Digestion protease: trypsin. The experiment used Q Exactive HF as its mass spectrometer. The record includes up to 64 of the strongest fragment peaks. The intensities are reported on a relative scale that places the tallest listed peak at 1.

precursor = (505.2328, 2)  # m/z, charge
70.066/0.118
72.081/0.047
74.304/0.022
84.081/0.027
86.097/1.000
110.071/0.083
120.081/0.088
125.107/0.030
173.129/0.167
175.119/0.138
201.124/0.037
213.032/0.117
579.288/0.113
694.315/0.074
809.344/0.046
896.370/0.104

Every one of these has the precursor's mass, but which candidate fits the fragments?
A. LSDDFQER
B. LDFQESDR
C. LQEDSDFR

A fits best.

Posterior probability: 99%
Fragment assignments: 86.10 immonium L/I; 120.08 immonium F; 173.13 a2; 175.12 y1; 201.12 b2; 579.29 y4; 694.32 y5; 809.34 y6; 896.37 y7